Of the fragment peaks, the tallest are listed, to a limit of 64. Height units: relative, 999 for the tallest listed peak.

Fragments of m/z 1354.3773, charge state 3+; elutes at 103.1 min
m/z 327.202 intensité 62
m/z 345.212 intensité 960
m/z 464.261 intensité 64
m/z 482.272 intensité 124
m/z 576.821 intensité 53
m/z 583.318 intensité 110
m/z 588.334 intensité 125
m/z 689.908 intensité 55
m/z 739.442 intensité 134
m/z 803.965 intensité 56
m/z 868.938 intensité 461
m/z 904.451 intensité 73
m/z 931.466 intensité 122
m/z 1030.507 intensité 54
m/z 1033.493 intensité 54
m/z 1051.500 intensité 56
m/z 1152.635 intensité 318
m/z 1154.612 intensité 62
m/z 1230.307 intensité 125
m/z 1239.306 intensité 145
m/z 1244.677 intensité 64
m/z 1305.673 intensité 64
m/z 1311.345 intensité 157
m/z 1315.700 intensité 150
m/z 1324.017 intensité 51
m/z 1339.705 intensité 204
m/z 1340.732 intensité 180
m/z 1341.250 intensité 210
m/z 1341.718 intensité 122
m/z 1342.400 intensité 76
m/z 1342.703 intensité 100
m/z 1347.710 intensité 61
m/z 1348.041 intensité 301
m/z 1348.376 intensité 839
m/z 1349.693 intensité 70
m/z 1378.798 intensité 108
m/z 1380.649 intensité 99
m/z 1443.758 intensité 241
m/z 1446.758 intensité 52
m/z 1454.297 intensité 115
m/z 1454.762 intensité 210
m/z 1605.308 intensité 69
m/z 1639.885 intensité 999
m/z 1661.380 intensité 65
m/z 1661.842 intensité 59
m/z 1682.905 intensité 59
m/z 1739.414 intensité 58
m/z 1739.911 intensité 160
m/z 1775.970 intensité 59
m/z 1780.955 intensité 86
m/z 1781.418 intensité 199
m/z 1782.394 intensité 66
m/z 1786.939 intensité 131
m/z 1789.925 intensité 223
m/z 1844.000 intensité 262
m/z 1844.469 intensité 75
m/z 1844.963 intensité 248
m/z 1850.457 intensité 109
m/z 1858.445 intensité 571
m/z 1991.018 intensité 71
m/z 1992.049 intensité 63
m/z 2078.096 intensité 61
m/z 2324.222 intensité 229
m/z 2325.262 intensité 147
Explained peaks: y3-H2O at 327.202, y3 at 345.212, y4-H2O at 464.261, y4 at 482.272, b10++ at 576.821, y5 at 583.318, b12++ at 689.908, b6 at 739.442, y14++ at 868.938, b10 at 1152.635, b24++ at 1340.732, prec-H2O+++ at 1348.041, prec-NH3+++ at 1348.376, b12 at 1378.798, y11 at 1380.649, y25++ at 1454.762, b30++ at 1739.414, b30++ isotope at 1739.911, b31-H2O++ at 1780.955, b31-NH3++ at 1781.418, y31++ at 1782.394, b31++ at 1789.925, b32++ at 1858.445, b21 at 2324.222
Candidate peptides: {"VIQRLEIGQDLIQVAVAQYADTVRPEFYFNTHPTK as its M+1 isotope": "65%", "VIQRLEIGQDLIQ[Deamidated]VAVAQYADTVRPEFYFNTHPTK": "20%"}
From protein: Collagen alpha-3(VI) chain (COL6A3, P12111) | Position in protein: 471-505 | Species: Homo sapiens

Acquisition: Source species: Homo sapiens. Conditions of this sample: material: lung tissue; clinical group: lung adenocarcinoma tumor; method: nanoLC-MS/MS, Q Exactive Plus, data-dependent, label-free. The proteins had been digested by trypsin. Fragmentation: HCD.